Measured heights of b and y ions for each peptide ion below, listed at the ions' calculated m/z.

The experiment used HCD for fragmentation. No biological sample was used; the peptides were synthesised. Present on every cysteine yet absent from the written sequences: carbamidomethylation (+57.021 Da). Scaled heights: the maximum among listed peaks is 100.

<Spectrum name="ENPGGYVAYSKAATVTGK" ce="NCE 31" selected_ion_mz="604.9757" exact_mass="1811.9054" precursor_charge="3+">
<MZ>147.11 204.13 244.09 305.18 341.15 388.24 404.25 431.75 505.30 513.28 548.80 576.34 598.34 647.37 679.87 708.38 736.89 775.47 785.42 805.40 862.50 1025.56 1096.60 1195.67</MZ>
<intensity>23 23 34 36 2 5 7 9 11 12 18 16 20 32 9 29 59 11 100 2 20 16 18 5</intensity>
<assignment>"y1" "y2" "b2" "y3" "b3" "y8^2" "y4" "y9^2" "y5" "y10^2" "y11^2" "y6" "y12^2" "y7" "y13^2" "y14^2" "y15^2" "y8" "y16^2" "b16^2" "y9" "y10" "y11" "y12"</assignment>
</Spectrum>

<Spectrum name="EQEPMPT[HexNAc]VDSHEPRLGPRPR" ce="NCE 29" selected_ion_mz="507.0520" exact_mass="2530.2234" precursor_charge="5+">
<MZ>175.12 258.11 316.87 387.15 428.27 434.58 472.92 474.80 505.94 539.32 607.85 651.36 708.88 758.41</MZ>
<intensity>19 75 22 37 27 34 29 100 58 9 18 85 77 66</intensity>
<assignment>"y1" "b2" "y8^3" "b3" "y3" "y11^3" "y12^3" "y8^2" "y13^3" "y9^2" "y10^2" "y11^2" "y12^2" "y13^2"</assignment>
</Spectrum>

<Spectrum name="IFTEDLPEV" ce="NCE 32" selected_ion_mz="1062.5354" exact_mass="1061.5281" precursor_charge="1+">
<MZ>247.13 261.16 344.18 362.21 457.27 491.25 572.29 606.28 719.36 945.46</MZ>
<intensity>7 29 100 17 14 4 10 54 9 3</intensity>
<assignment>"y2" "b2" "y3" "b3" "y4" "b4" "y5" "b5" "b6" "b8"</assignment>
</Spectrum>

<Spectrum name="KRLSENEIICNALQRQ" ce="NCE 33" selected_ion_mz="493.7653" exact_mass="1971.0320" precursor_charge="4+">
<MZ>147.08 272.66 285.20 303.18 308.18 361.88 364.71 429.23 431.24 476.91 485.77 542.31 544.32 557.29 609.33 615.36 622.33 622.82 679.35 679.85 714.87 728.40 729.40 857.45 889.43 970.53 1083.62</MZ>
<intensity>20 4 1 18 1 1 1 29 100 3 66 36 73 1 2 16 13 9 14 10 7 3 8 12 4 10 5</intensity>
<assignment>"y1" "y4^2" "b2" "y2" "y5^2" "b9^3" "b6^2" "b7^2" "y3" "b12^3" "b8^2" "b9^2" "y4" "b14^3" "b15^3" "y5" "b10^2" "y10^2" "b11^2" "y11^2" "b12^2" "b6" "y6" "b7" "y7" "b8" "b9"</assignment>
</Spectrum>

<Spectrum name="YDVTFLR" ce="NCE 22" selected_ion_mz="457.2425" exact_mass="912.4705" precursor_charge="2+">
<MZ>175.12 279.10 288.20 318.20 378.17 435.27 479.21 536.32 635.39 750.41</MZ>
<intensity>7 75 5 5 11 26 4 80 100 56</intensity>
<assignment>"y1" "b2" "y2" "y5^2" "b3" "y3" "b4" "y4" "y5" "y6"</assignment>
</Spectrum>

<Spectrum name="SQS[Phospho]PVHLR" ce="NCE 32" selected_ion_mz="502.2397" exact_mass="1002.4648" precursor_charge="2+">
<MZ>175.12 216.10 288.20 311.20 383.10 394.69 425.26 524.33 621.38 716.28 788.38</MZ>
<intensity>16 25 11 15 8 4 42 10 100 1 9</intensity>
<assignment>"y1" "b2" "y2" "y5^2" "b3" "y6^2" "y3" "y4" "y5" "b6" "y6"</assignment>
</Spectrum>

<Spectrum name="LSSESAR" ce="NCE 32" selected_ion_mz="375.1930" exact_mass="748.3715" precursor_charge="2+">
<MZ>175.12 201.12 246.16 333.19 462.23 549.26 636.29</MZ>
<intensity>66 20 10 22 9 75 100</intensity>
<assignment>"y1" "b2" "y2" "y3" "y4" "y5" "y6"</assignment>
</Spectrum>

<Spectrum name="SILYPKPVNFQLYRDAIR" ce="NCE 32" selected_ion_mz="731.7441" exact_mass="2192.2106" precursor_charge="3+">
<MZ>175.12 201.12 314.21 359.24 474.27 477.27 648.35 697.88 746.41 810.45 858.98 940.51 997.05</MZ>
<intensity>8 34 26 8 1 1 1 1 49 8 100 21 14</intensity>
<assignment>"y1" "b2" "b3" "y3" "y4" "b4" "y10^2" "y11^2" "y12^2" "y13^2" "y14^2" "y15^2" "y16^2"</assignment>
</Spectrum>

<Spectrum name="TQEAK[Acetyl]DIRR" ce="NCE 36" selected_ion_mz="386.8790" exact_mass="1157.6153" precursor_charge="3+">
<MZ>175.12 222.66 230.11 280.17 331.22 365.22 400.74 444.30 465.26 529.29 559.33</MZ>
<intensity>49 100 13 9 1 14 39 7 32 5 4</intensity>
<assignment>"y1" "y3^2" "b2" "y4^2" "y2" "y5^2" "y6^2" "y3" "y7^2" "y8^2" "y4"</assignment>
</Spectrum>

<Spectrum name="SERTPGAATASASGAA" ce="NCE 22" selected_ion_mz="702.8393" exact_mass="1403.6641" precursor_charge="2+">
<MZ>161.09 218.11 305.15 373.18 376.18 436.22 463.21 471.74 474.23 515.25 534.25 550.77 594.29 622.80 628.30 635.30 658.32 699.34 706.34 770.38 871.43 931.45 942.46 1029.50 1032.50 1100.53 1187.57 1188.60 1244.59</MZ>
<intensity>5 6 16 3 8 2 13 4 15 9 6 12 28 36 1 9 100 9 5 13 10 9 19 11 1 19 8 3 3</intensity>
<assignment>"y2" "y3" "y4" "b3" "y5" "b9^2" "y6" "b10^2" "b4" "b11^2" "y7" "b12^2" "b13^2" "b14^2" "b6" "y8" "b15^2" "b7" "y9" "b8" "b9" "y12" "b10" "b11" "y13" "b12" "b13" "y14" "b14"</assignment>
</Spectrum>